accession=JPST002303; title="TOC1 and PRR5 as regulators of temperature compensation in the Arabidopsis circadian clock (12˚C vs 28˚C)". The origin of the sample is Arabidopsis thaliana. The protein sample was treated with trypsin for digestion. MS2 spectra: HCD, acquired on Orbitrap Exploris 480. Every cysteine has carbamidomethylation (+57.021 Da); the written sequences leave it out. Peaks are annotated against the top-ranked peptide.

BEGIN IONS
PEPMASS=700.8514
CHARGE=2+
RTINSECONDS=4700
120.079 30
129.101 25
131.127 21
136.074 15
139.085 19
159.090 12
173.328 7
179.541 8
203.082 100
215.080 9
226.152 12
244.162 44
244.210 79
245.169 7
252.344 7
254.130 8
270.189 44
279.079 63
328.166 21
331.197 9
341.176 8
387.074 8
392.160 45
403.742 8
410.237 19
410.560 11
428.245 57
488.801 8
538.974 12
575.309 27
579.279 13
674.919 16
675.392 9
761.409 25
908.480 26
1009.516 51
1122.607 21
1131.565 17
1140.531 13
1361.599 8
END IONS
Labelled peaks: 244.162 = y2, 331.197 = y3, 428.245 = y4, 575.309 = y5, 761.409 = y7, 908.480 = y8, 1009.516 = y9, 1122.607 = y10, 279.079 = b2, 392.160 = b3, 129.101 = y1-H2O, 226.152 = y2-H2O, 410.237 = y4-H2O, 215.080 = b2-CH4SO, 328.166 = b3-CH4SO, 120.079 = Imm-F
Peptide candidates:
* M(ox)MLTFSVFPSPK, probability 75%
* MM(ox)LTFSVFPSPK, probability 20%
The peaks do not settle the modification site.